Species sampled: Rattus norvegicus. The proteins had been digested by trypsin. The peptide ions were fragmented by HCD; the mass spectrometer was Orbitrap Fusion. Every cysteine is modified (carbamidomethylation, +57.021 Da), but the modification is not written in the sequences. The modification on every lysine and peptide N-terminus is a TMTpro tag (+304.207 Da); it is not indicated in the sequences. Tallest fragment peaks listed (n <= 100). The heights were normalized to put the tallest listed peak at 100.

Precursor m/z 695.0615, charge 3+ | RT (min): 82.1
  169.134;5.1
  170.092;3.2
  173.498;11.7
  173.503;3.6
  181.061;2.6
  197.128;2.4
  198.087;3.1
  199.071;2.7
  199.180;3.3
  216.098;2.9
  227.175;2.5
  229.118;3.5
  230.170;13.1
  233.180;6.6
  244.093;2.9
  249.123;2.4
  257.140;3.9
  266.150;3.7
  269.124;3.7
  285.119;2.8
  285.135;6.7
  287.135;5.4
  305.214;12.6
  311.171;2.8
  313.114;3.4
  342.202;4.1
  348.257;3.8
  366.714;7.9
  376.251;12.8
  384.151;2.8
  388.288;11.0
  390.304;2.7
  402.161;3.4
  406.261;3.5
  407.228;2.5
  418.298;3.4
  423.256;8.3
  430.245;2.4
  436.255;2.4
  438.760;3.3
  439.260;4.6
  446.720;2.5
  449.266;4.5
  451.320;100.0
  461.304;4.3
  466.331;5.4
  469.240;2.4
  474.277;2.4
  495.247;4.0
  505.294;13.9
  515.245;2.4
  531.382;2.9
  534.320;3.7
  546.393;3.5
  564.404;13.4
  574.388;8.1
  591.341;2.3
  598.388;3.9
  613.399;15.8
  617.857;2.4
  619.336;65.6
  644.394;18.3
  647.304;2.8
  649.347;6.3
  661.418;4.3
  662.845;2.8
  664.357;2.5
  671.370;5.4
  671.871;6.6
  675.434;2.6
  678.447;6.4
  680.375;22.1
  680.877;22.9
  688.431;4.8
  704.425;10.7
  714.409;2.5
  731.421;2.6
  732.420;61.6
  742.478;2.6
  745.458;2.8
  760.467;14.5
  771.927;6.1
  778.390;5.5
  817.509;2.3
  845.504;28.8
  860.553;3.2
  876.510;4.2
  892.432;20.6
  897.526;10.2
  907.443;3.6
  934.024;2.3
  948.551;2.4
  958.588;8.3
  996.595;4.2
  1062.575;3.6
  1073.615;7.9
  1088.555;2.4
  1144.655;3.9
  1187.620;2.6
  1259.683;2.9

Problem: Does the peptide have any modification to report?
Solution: No.

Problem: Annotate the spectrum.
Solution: y1 = 451.320 | b3 = 619.336 | b4 = 732.420 | b5 = 845.504 | b2 = 505.294 | y2 = 564.404 | b1 = 376.251 | tag ion = 305.214 | a4 = 704.425 | b6 = 958.588 | b7 = 1073.615 | y3 = 678.447 | y3-NH3 = 661.418 | int(LLD) = 342.202 | a1 = 348.257 | y2-H2O = 546.393 | int(LD) = 229.118 | int(LL-CO) = 199.180 | int(EN) = 244.093 | int(EN-CO) = 216.098 | b4-H2O = 714.409 | int(LL) = 227.175 | a5 = 817.509 | a3 = 591.341

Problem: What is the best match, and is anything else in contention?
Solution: AENLLLDNSMNIK, high

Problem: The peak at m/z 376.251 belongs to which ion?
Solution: The ion at m/z 376.251 is b1, corresponding to the first residue (A), charge 1+.

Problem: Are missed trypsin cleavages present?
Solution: Missed sites: 0.